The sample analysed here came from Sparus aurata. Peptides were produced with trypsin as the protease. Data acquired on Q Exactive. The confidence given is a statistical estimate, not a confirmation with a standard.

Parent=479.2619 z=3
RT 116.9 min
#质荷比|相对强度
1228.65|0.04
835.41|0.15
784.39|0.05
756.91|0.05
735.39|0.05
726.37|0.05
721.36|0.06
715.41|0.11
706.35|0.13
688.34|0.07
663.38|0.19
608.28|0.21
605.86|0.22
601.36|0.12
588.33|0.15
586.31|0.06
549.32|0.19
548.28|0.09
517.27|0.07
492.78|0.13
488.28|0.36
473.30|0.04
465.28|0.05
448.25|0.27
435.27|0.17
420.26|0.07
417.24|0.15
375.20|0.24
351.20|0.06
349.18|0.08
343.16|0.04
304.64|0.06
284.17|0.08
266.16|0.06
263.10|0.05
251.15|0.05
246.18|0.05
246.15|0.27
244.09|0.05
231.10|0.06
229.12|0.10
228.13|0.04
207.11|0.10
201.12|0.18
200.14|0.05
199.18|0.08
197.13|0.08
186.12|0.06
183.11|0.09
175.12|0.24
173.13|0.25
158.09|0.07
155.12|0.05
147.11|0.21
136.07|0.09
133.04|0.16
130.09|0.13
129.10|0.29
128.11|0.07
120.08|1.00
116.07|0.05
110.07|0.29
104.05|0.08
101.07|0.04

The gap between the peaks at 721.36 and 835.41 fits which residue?
Observed 114.05, residue mass 114.04, matched to asparagine (N).

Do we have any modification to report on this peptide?
Yes, list carbamidomethylation on C6.

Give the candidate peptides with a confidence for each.
PPPGVC[Carbamidomethyl]LNILEAR
Probability: 99%

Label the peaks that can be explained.
133.04 imm C(cam); 158.09 y1-NH3; 175.12 y1; 246.15 y2; 349.18 b4; 351.20 int(PPGV); 375.20 y3; 420.26 a5; 448.25 b5; 488.28 y4; 601.36 y5; 608.28 b6; 715.41 y6; 721.36 b7; 835.41 b8